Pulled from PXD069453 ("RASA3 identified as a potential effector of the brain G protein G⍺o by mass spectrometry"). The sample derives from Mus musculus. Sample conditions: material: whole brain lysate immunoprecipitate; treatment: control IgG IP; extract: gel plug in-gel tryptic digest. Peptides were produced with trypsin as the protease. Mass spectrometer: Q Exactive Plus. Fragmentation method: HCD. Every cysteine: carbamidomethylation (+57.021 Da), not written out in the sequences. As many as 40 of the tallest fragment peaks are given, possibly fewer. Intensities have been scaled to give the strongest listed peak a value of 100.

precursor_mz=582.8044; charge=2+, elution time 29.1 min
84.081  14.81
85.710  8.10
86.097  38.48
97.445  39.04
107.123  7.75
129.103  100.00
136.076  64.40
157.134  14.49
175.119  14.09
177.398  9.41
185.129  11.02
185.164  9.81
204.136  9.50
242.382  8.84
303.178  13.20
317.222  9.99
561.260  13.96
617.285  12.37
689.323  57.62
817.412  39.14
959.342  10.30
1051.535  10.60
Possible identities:
1. LAYKQEEQR (very strong)
Chemical formula: C50H81N15O17; Cleavages seen: 6 of 8; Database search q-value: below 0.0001; Protein: Phosphatidylinositol-3-phosphate phosphatase MTMR1 (Mtmr1, Q9Z2C4); Taxon: Mus musculus; Precursor neutral mass: 1163.594 Da; Stretches of unproven order: L1-A2
What each peak is:
84.081 immonium K-NH3
86.097 immonium L/I
136.076 immonium Y
157.134 a2+
175.119 y1+
185.129 b2+
303.178 y2+
561.260 y4+
689.323 y5+
817.412 y6+